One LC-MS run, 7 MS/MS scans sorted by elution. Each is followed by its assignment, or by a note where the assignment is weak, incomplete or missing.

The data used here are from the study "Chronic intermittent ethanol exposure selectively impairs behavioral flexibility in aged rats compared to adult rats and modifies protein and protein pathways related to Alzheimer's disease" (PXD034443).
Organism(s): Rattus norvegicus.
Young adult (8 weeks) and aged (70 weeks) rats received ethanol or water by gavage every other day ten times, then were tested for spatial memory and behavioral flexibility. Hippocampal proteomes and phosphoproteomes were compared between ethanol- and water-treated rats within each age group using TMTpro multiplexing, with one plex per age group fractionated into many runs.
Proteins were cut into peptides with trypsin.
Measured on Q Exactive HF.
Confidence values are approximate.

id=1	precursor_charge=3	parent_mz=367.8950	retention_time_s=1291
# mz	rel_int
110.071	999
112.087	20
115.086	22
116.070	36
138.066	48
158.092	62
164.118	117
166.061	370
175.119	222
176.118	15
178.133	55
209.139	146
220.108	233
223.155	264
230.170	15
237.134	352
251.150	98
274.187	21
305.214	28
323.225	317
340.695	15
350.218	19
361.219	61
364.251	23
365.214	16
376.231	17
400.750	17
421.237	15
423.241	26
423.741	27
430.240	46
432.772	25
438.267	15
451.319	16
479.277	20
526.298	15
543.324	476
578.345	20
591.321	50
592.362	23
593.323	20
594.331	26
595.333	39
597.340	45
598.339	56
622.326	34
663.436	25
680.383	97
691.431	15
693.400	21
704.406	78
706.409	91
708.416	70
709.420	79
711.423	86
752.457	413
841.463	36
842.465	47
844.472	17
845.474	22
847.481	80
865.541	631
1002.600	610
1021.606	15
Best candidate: (tmtpro)-LSSVHVR
Estimated confidence: 55%
Annotated peaks: 110.071 imm. H; 112.087 imm. R-NH3; 158.092 y1-NH3; 175.119 y1; 274.187 y2; 305.214 cleaved tag; 592.362 b3; 597.340 y5; 663.436 a4; 691.431 b4

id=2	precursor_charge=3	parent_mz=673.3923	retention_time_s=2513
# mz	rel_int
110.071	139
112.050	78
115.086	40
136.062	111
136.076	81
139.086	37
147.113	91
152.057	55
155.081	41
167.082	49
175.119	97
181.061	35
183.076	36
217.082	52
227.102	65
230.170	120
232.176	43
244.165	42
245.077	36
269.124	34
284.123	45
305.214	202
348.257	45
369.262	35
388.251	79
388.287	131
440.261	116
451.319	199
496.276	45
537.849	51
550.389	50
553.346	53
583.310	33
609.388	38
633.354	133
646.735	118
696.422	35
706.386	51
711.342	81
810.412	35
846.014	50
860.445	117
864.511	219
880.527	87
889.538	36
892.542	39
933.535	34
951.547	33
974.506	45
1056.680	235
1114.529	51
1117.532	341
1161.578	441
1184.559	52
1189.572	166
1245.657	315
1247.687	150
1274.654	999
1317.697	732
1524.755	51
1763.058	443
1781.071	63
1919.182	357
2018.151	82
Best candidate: (tmtpro)-K(tmtpro)LHS(ph)PASSAK(tmtpro)
Estimated confidence: 90%
Modified residues: a TMTpro tag on the N-terminus, a TMTpro tag on K1, phosphorylation on S4 and a TMTpro tag on K10 | Order not fixed by the main ion series: L2-S4, P5-A6, S8-A9
Annotated peaks: 110.071 imm. H; 305.214 cleaved tag; 369.262 b1(2+); 451.319 y1; 609.388 y3; 696.422 y4; 864.511 y6; 933.535 y7-H3PO4; 1056.680 b4-H3PO4; 2018.151 prec

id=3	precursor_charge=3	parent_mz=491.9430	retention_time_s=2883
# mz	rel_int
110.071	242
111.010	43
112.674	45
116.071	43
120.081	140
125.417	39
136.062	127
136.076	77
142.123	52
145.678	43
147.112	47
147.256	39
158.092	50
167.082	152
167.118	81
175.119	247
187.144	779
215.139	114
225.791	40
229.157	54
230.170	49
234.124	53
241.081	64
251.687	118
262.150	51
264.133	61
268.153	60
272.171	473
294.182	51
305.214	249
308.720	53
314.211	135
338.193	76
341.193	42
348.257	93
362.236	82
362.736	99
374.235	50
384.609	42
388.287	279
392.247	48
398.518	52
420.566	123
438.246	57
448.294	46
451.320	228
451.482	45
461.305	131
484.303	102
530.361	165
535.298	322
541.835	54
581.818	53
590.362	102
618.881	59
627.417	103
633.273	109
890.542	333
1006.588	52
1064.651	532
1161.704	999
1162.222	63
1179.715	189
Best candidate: unassigned

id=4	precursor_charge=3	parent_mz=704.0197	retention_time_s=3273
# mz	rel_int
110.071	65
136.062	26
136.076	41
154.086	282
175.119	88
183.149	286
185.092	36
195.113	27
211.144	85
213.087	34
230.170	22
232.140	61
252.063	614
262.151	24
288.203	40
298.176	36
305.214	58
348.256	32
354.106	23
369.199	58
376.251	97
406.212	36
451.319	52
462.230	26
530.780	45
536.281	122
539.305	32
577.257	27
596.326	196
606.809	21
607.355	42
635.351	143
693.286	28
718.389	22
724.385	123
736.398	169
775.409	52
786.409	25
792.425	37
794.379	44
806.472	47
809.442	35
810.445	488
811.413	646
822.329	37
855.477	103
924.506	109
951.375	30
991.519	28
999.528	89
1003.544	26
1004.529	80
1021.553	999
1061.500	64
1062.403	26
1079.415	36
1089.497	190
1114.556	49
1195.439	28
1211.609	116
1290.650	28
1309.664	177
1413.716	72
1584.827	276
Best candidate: not identified

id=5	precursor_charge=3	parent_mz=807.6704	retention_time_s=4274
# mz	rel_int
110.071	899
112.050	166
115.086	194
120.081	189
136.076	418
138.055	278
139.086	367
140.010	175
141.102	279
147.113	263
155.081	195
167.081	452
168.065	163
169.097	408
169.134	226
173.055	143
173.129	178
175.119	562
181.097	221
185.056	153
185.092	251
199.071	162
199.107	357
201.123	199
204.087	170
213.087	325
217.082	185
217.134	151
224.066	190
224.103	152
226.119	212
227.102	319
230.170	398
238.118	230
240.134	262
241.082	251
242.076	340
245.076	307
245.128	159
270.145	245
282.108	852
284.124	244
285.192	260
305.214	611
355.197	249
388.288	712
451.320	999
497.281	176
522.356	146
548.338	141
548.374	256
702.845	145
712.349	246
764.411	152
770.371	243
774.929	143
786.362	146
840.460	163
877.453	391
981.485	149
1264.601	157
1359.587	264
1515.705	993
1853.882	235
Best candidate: not identified

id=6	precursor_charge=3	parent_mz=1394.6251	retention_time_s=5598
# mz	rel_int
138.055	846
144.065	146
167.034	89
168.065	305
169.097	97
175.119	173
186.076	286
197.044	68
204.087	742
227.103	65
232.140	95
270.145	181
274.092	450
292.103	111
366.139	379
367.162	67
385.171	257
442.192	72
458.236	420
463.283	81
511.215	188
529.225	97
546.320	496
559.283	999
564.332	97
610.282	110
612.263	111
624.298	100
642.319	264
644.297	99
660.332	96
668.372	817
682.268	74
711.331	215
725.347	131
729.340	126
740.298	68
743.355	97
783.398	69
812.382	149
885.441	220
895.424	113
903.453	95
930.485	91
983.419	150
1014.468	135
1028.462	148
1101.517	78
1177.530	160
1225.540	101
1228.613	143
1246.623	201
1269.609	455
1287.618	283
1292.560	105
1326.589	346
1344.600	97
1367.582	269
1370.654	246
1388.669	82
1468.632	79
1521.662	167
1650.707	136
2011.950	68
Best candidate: (tmtpro)-SAT(ph)PATDGSATPATDGSVTPATDGSITPATDGSVT(ph)PATDR
Estimated confidence: 85%
Modified residues: a TMTpro tag on the N-terminus, phosphorylation on T3 and phosphorylation on T35 | Species: Rattus norvegicus | Order not fixed by the main ion series: S1-A2, P4-A5, T6-D7, G8-T11, P12-I26, P28-D31, G32-V34, P36-D39
Annotated peaks: 175.119 y1; 270.145 internal PAT; 385.171 internal PATD; 442.192 internal PATDG; 463.283 b2; 529.225 internal PATDGS; 546.320 b3-H3PO4; 559.283 y5; 642.319 y6-H3PO4; 644.297 b3; 740.298 y6; 812.382 b5; 885.441 y9-H3PO4; 895.424 b6-H2O; 930.485 b7-H3PO4; 983.419 y9; 1028.462 b7; 1101.517 y11-H3PO4; 1225.540 b10-H2O; 1246.623 b11-H3PO4; 1269.609 y13-H3PO4; 1326.589 b11-H2O; 1344.600 b11; 1367.582 y13; 1370.654 y14-H3PO4; 1468.632 y14; 2011.950 y21-H3PO4

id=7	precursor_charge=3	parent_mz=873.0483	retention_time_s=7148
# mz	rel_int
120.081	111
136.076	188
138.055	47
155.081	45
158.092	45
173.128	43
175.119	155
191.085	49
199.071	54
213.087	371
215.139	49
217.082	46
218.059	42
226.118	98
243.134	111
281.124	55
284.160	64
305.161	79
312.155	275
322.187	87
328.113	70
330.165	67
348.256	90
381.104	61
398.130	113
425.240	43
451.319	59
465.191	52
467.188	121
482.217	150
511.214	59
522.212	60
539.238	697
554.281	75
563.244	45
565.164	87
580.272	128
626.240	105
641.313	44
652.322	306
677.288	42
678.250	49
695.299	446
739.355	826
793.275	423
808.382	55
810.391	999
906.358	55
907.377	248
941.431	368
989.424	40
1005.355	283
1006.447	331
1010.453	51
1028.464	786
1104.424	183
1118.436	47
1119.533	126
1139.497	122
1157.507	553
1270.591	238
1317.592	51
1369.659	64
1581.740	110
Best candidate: unknown